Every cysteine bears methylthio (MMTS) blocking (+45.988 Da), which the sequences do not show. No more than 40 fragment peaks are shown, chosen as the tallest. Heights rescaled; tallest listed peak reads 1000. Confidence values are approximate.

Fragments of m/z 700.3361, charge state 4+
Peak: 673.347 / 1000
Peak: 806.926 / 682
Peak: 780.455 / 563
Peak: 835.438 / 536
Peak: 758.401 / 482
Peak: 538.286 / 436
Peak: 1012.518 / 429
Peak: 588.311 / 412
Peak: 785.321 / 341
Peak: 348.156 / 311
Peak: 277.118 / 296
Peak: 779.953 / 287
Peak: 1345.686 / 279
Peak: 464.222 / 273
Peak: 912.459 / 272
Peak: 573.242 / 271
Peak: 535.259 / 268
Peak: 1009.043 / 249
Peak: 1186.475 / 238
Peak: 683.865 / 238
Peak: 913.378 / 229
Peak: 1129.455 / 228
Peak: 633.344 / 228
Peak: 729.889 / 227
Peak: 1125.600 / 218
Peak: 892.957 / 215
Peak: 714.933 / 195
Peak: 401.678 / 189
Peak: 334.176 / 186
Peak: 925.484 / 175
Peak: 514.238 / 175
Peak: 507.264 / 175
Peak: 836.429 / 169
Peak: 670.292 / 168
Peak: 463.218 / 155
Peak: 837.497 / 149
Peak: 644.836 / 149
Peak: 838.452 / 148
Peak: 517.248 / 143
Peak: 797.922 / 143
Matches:
1. N(deam)WRDPDQTDGPGLGYLSSHIANVER (good)
PTMs: deamidation on N1 | Precursor mass error: +3.5 ppm | Intensity explained: 62% | Bonds covered: 16 of 24 | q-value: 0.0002 | Order taken from the database: N1-D4, H19-I20, A21-R25
Fragment assignments:
* 334.176 = internal LGY
* 538.286 = y15^3
* 573.242 = b4
* 588.311 = y5
* 644.836 = y11^2
* 670.292 = b5
* 673.347 = y12^2
* 729.889 = y13^2
* 758.401 = y14^2
* 785.321 = b6
* 797.922 = y15-H2O^2
* 806.926 = y15^2
* 835.438 = y16^2
* 838.452 = y7
* 892.957 = y17^2
* 913.378 = b7
* 925.484 = y8
* 1012.518 = y9
* 1125.600 = y10
* 1129.455 = b9
* 1186.475 = b10
* 1345.686 = y12

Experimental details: Organism(s): Mus musculus. Anti-FLAG M2 co-immunoprecipitation from nuclear extracts of Tbl1x-3xFlag trophoblast stem cells; on-bead trypsin/LysC digestion; nano RSLC coupled to Orbitrap Fusion Lumos or Q Exactive HF. Experimental condition: strain: TSGFP trophoblast stem cell line; material: trophoblast stem cells; genotype: Tbl1x-3xFlag overexpression; treatment: PD0325901; dose: 3 µM; extract: anti-FLAG co-immunoprecipitation of nuclear extract, on-bead digest; method: Orbitrap Fusion Lumos. The proteins were cleaved with trypsin. The technique used to fragment the peptides was HCD.